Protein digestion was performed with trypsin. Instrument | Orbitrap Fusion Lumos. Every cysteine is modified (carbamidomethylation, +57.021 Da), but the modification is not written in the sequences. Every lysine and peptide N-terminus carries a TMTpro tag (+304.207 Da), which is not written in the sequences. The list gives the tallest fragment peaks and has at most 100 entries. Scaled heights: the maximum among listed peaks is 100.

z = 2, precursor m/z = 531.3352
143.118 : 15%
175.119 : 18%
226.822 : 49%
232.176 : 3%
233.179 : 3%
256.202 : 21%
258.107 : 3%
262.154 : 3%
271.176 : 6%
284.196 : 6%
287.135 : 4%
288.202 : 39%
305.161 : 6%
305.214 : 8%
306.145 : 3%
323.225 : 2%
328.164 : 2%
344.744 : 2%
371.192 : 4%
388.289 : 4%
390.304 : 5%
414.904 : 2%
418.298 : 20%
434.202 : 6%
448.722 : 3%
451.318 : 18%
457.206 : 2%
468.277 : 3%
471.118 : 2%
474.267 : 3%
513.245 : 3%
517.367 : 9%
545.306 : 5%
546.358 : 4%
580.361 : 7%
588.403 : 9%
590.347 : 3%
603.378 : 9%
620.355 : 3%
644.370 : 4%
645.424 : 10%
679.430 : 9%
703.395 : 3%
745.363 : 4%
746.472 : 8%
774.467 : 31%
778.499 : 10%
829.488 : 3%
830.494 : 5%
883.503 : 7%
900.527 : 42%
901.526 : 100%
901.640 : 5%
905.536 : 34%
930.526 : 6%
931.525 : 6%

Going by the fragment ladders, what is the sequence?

The neutral mass of the precursor (m/z 531.3352, 2+) is 1060.656 Da.

Reading from the C-terminal end, the y series starts at water plus a proton (19.018):
y1 175.119: +156.101 = R
y2 288.202: +113.083 = L/I
y? 474.267: +186.065 = perhaps W, or A + D, or E + G (order unknown)
y? 545.306: +71.039 = A
y? 644.370: +99.064 = V
Gap from the last y ion to MH+: 417.29 = L/I with the terminal +304.21

b-ion ladder, read starting at the N-terminus, from a single proton (1.007):
b1 418.298: +417.291 = L/I with the terminal +304.21
b2 517.367: +99.069 = V
b3 588.403: +71.036 = A
b4 645.424: +57.021 = G
b5 774.467: +129.043 = E
Step from the final b ion to the whole peptide (MH+ - H2O): 269.19 = perhaps L/I + R (order unknown)

The peptide in the match is LVAGEIR, at 1060.657 Da by calculation. The masses do not tell L from I, so that choice is not read from the ladders.

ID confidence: 0.99
Peak identities: 175.119: y1, 258.107: internal-AGE, 271.176: y2-NH3, 288.202: y2, 305.214: tag ion, 371.192: internal-AGEI, 390.304: a1, 418.298: b1, 474.267: y4, 517.367: b2, 545.306: y5, 588.403: b3, 644.370: y6, 645.424: b4, 746.472: a5, 774.467: b5